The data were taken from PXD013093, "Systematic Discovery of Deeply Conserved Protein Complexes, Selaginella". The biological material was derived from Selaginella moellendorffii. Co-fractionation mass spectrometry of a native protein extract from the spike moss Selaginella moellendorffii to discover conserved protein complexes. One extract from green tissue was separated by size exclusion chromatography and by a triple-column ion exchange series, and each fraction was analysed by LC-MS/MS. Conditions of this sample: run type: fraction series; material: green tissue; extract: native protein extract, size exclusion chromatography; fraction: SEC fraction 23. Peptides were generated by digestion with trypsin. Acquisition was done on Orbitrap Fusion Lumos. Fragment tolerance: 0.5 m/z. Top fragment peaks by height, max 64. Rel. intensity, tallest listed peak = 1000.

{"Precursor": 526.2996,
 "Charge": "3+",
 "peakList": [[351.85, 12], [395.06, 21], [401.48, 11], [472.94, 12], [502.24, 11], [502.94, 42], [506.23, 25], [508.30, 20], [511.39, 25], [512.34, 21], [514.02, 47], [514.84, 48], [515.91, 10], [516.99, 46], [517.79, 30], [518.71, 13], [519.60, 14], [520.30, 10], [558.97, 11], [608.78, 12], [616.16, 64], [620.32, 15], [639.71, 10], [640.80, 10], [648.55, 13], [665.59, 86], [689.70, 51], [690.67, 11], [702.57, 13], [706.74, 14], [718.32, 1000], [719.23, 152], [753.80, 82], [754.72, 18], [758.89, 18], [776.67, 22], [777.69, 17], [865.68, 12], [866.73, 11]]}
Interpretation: AAGFNLVQSFGPLKK (confidence 99%)
Calculated monoisotopic mass: 1575.8773 Da; Precursor mass error: -0.2 ppm; Share of listed intensity explained: 56%; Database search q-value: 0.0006; Protein match: Ubiquinone biosynthesis monooxygenase COQ6, mitochondrial (COQ6, D8R392); Protein positions: 406-420; Protein's organism: Selaginella moellendorffii; Precursor neutral mass: 1575.877 Da
Marked peaks:
616.16	y11++
718.32	y13++
753.80	y14++